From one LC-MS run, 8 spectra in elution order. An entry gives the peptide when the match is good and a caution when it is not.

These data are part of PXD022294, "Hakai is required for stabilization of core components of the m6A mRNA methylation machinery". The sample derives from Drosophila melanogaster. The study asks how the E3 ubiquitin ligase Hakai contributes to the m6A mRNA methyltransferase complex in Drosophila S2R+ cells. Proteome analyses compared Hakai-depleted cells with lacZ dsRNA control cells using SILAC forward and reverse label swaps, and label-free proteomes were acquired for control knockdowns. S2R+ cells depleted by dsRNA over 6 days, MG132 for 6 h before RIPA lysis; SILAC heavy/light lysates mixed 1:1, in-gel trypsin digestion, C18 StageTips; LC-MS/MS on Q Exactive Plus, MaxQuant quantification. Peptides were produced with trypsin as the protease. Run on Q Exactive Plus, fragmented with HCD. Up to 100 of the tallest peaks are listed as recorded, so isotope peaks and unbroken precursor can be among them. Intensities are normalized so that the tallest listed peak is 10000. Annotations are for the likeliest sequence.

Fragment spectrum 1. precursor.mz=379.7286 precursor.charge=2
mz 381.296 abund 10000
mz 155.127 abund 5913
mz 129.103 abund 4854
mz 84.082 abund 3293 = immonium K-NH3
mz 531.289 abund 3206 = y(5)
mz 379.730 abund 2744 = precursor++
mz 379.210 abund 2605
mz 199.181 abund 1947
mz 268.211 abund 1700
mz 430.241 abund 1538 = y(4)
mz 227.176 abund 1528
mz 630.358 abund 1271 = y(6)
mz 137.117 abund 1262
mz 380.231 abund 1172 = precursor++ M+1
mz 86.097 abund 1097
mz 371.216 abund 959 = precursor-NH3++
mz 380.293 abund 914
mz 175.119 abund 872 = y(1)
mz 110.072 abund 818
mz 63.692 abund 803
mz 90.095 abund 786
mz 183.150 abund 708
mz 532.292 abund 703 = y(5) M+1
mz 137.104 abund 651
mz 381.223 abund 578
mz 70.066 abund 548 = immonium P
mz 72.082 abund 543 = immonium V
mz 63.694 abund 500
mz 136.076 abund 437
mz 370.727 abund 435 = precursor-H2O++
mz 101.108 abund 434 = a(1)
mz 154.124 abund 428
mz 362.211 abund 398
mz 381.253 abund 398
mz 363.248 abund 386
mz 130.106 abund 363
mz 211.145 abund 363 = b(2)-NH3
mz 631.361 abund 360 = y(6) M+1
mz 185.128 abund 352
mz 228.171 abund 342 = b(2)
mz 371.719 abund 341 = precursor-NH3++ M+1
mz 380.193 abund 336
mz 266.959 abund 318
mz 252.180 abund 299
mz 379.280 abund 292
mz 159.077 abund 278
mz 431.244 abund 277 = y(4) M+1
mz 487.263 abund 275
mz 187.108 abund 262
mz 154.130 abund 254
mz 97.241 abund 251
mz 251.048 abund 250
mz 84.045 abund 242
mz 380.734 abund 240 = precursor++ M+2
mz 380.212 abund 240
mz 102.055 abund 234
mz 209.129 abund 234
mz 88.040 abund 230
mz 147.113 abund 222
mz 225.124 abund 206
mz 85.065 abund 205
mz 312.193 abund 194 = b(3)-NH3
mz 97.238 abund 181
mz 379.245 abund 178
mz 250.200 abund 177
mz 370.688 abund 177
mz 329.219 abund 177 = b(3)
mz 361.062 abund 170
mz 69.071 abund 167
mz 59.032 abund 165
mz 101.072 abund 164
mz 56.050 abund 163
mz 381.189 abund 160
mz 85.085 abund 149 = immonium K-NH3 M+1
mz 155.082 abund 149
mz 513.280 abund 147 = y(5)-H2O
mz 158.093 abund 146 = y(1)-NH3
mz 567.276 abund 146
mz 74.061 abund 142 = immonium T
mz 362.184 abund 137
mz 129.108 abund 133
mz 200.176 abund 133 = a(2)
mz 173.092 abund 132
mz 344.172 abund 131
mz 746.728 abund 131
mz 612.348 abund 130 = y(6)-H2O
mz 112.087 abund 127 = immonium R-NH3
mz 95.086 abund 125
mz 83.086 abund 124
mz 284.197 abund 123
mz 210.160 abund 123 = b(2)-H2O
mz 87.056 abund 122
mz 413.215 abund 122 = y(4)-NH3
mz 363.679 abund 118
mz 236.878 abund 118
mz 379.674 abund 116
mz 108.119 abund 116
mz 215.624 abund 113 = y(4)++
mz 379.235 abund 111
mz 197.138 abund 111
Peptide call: KVTPSAR
Confidence: 60%
Also possible: nothing close

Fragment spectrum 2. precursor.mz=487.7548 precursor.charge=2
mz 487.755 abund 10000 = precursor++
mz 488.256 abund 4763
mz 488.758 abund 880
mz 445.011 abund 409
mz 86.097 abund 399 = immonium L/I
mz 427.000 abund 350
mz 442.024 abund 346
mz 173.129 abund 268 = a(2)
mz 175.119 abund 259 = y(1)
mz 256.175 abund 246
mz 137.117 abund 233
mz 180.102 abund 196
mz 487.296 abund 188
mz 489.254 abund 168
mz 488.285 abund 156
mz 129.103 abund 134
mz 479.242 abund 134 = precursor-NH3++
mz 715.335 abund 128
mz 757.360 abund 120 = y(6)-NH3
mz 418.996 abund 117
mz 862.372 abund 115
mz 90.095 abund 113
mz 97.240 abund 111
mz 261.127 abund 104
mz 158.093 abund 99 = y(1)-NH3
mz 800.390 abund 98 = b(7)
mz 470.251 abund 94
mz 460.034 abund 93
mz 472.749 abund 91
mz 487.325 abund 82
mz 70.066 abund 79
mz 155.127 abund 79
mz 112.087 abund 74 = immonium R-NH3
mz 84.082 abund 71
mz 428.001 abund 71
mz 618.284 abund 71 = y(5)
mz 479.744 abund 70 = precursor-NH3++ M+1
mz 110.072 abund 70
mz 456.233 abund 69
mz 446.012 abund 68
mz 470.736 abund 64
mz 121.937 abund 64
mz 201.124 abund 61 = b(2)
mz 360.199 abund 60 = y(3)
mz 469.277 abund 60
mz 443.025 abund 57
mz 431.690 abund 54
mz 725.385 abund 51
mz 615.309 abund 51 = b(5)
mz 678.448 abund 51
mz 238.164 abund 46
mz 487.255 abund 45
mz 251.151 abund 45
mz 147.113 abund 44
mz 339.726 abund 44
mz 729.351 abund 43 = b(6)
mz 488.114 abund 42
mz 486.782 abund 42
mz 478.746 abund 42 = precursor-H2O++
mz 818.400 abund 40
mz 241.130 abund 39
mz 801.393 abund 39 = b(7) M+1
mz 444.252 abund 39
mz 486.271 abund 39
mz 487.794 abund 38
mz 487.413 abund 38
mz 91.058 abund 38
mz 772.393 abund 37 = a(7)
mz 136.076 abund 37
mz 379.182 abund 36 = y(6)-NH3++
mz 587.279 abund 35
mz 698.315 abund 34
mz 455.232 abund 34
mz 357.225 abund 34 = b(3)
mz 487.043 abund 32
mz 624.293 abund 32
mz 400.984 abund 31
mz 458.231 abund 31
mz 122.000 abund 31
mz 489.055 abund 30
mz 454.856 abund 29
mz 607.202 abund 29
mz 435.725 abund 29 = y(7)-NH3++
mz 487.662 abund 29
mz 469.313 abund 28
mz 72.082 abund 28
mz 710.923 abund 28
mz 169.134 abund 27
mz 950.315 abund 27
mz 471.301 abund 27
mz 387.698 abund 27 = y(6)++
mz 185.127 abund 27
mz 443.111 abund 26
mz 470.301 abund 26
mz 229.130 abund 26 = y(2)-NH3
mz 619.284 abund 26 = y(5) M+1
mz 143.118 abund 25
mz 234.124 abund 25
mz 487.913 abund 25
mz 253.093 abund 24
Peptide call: SIREENAR
Confidence: 65%
Also possible: nothing close

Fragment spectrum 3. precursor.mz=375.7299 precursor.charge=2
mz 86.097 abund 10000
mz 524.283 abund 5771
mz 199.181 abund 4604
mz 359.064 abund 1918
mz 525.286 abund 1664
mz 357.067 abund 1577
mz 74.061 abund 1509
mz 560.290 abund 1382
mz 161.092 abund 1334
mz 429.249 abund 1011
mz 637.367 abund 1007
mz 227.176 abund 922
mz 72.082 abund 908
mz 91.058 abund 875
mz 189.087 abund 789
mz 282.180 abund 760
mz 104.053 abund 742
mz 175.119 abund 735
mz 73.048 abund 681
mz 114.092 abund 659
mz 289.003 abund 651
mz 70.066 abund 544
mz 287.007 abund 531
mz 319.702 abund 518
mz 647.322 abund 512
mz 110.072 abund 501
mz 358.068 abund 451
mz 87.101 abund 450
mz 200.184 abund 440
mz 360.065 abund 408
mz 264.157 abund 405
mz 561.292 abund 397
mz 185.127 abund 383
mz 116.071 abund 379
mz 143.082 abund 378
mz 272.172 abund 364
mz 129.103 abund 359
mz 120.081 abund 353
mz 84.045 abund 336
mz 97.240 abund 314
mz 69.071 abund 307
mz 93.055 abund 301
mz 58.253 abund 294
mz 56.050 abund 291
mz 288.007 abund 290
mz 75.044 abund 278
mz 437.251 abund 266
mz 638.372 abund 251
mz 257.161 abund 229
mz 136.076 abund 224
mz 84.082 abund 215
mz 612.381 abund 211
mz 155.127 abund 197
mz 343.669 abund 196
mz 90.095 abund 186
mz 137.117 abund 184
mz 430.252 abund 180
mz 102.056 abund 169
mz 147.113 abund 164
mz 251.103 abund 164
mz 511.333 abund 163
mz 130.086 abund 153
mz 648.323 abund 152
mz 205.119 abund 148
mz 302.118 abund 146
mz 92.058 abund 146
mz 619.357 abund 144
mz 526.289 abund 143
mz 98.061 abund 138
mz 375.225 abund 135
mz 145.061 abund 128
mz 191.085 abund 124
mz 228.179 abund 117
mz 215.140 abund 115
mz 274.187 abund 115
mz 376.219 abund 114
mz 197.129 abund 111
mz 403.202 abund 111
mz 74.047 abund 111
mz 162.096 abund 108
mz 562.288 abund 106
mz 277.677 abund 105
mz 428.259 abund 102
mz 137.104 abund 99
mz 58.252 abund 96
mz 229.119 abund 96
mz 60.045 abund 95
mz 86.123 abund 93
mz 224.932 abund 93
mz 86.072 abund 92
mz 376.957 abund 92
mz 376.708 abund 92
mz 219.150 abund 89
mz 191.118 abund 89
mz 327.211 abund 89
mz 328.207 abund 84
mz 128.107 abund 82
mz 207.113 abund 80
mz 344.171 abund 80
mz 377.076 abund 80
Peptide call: no peptide assigned

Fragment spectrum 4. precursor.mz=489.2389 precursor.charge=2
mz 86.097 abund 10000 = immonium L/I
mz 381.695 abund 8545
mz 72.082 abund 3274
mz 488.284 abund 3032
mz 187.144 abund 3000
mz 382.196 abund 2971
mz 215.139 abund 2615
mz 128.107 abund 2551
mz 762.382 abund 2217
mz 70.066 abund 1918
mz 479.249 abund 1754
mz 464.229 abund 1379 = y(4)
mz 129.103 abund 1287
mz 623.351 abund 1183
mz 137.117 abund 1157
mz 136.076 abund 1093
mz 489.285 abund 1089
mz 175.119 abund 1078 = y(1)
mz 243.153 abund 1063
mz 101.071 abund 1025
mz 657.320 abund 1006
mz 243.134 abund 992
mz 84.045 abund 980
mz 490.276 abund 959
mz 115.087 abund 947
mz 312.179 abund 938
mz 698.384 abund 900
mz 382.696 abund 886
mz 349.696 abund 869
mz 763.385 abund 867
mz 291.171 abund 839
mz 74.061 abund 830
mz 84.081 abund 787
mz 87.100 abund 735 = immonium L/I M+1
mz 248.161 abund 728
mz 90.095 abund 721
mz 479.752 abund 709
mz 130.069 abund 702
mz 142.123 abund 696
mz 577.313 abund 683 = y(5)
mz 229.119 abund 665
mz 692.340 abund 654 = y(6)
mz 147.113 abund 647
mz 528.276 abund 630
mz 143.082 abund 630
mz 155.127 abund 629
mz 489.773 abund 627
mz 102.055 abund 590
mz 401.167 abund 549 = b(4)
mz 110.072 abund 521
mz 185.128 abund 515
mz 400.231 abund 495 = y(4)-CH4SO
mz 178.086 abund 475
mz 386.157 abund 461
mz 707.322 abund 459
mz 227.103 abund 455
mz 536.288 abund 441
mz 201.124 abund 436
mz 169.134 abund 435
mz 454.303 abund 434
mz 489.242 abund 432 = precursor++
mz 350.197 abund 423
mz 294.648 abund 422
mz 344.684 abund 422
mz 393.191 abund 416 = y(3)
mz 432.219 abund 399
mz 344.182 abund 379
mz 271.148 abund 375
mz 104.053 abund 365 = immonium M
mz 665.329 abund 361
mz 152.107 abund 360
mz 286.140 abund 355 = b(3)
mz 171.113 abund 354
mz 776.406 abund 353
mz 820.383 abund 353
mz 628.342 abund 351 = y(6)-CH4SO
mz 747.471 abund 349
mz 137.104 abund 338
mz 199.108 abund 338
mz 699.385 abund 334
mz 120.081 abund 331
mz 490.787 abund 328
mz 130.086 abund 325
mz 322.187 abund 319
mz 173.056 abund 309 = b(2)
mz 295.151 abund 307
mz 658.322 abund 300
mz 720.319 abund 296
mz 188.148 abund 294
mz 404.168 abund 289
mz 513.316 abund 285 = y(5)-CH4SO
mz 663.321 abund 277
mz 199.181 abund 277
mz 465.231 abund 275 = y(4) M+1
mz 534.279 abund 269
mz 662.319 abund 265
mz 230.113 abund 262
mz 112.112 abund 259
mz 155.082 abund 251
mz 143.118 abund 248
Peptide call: GDLDIAAM[+15.9949]R
Confidence: 70%
Also possible: nothing close

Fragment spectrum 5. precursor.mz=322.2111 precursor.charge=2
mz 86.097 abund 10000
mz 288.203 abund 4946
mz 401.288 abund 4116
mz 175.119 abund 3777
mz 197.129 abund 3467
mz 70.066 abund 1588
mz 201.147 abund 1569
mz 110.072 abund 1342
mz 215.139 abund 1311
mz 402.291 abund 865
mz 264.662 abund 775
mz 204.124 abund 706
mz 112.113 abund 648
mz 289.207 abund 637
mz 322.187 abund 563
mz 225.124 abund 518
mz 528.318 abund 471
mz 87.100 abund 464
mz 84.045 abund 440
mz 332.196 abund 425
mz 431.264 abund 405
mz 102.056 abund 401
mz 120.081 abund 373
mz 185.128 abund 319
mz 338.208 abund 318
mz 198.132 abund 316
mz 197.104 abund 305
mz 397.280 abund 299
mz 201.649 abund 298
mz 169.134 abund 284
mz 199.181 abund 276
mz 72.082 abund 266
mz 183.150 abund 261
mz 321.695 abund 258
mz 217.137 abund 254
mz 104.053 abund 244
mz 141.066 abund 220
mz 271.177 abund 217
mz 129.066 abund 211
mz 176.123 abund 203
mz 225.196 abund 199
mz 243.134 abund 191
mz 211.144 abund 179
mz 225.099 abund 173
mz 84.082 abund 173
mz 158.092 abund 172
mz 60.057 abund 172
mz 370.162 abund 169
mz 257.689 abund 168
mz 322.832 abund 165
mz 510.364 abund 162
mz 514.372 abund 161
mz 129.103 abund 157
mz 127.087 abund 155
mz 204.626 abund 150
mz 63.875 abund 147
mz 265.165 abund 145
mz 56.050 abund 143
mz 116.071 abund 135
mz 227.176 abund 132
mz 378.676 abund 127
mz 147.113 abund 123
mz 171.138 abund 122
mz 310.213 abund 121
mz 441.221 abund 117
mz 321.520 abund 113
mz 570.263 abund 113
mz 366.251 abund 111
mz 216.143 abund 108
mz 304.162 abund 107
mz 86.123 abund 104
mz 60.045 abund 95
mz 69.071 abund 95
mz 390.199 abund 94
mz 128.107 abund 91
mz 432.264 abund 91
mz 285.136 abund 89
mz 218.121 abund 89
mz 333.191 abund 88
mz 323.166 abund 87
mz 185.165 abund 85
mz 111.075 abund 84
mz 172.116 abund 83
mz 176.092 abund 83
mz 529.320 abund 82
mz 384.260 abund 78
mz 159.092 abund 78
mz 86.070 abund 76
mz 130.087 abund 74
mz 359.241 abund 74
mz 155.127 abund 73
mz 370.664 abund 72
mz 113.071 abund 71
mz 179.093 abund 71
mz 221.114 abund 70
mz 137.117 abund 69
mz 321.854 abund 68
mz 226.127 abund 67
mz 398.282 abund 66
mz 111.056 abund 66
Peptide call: unidentified

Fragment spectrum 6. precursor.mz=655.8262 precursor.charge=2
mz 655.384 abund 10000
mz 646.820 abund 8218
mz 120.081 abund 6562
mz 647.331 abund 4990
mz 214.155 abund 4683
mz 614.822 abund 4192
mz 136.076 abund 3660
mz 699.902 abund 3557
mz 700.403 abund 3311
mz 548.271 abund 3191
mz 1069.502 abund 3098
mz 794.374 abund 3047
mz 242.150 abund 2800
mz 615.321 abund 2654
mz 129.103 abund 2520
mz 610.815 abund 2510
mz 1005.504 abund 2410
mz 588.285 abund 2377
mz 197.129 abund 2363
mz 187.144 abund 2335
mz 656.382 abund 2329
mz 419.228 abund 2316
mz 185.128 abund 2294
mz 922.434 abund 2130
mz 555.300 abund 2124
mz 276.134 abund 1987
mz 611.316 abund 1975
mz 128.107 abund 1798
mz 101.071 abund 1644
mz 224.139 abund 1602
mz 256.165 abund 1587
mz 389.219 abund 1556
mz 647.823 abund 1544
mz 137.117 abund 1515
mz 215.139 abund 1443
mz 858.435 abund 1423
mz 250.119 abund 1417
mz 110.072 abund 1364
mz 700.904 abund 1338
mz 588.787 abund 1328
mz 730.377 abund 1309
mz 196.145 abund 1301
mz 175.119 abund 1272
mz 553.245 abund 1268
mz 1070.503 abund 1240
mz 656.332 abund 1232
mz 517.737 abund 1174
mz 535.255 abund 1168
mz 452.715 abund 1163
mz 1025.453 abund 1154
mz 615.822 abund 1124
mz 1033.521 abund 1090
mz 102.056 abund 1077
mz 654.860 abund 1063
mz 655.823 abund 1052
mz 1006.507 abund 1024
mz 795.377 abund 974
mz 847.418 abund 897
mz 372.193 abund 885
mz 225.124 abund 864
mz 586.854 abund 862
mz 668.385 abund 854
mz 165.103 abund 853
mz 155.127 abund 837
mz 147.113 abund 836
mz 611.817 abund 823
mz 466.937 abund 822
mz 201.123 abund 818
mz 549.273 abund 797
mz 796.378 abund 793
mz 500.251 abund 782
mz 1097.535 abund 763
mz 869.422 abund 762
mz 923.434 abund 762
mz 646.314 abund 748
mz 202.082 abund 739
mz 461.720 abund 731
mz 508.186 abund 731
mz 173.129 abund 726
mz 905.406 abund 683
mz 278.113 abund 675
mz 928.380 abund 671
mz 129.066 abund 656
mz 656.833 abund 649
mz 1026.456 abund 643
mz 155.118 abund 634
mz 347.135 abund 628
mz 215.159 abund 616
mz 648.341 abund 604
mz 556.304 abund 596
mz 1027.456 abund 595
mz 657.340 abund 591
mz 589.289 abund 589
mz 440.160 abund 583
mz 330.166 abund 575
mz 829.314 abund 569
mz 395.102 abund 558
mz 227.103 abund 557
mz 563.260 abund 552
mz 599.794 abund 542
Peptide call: no confident match

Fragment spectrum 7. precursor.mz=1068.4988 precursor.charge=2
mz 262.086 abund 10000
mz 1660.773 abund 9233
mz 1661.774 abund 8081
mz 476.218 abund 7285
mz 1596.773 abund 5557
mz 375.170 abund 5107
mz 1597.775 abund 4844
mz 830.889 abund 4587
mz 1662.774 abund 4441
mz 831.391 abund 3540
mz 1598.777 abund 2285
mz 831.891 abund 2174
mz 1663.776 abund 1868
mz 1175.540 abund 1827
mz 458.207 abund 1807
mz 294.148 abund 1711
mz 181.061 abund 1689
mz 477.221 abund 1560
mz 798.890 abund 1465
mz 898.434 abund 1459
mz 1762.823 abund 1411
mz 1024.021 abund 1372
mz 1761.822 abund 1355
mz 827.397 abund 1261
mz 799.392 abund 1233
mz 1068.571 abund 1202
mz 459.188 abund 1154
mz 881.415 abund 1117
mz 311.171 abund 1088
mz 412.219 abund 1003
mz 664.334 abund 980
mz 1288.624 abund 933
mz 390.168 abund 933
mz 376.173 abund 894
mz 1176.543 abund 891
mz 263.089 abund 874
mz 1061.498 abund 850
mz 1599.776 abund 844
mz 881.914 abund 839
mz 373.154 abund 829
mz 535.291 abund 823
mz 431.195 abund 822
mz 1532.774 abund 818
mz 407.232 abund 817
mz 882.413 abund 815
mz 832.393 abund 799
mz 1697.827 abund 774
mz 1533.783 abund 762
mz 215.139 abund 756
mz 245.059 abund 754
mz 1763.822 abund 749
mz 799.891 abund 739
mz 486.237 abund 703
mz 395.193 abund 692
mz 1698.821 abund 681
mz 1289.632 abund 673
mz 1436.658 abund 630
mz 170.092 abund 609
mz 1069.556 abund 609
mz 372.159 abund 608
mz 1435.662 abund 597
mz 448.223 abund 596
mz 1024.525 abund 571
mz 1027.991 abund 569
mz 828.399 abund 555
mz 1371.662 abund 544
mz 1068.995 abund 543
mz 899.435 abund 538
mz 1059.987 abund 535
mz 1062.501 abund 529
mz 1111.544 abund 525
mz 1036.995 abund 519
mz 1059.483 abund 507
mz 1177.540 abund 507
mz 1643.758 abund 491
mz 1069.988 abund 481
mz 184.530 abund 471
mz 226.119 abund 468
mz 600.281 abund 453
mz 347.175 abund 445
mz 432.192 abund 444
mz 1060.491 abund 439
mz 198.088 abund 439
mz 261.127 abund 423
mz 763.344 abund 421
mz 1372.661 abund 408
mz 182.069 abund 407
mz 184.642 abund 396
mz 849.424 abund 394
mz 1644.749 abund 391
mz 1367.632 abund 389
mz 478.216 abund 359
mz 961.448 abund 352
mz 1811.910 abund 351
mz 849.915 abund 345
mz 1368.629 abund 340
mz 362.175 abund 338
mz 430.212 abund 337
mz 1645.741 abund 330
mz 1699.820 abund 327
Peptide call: no peptide assigned

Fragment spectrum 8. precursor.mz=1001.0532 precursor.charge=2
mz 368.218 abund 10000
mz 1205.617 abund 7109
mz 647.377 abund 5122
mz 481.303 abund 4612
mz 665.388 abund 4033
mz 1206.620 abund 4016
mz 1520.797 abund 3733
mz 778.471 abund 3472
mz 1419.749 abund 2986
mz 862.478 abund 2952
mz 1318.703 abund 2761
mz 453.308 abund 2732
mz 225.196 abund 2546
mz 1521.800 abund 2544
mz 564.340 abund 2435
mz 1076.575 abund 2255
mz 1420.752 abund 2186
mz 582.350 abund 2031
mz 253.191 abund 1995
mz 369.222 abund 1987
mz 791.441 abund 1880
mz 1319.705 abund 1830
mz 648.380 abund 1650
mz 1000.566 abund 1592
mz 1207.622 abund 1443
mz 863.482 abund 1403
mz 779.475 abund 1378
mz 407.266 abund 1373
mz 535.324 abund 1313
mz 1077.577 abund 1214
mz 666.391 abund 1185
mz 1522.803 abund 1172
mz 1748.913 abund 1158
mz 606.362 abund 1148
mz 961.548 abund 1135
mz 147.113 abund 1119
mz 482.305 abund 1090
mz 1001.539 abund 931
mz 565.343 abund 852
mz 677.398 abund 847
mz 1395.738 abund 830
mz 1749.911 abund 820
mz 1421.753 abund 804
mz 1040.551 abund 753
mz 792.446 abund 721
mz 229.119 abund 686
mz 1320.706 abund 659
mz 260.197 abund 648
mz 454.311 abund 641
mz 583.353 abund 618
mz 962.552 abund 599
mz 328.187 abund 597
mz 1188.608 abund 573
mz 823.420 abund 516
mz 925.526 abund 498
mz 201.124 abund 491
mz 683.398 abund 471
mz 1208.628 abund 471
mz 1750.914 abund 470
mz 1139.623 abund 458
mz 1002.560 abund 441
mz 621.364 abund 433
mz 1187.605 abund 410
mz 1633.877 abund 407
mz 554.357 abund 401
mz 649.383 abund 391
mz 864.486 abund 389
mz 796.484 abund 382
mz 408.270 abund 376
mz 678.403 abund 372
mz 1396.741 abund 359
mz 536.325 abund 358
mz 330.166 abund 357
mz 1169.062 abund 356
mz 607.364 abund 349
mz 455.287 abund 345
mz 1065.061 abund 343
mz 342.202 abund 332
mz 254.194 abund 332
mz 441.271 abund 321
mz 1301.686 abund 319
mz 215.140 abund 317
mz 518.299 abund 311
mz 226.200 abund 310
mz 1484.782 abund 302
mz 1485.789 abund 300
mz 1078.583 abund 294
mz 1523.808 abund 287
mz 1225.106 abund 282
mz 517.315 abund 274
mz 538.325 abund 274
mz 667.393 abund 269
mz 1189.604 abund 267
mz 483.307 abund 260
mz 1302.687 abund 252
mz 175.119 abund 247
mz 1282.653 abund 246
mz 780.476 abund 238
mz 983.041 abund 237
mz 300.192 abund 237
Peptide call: no reliable match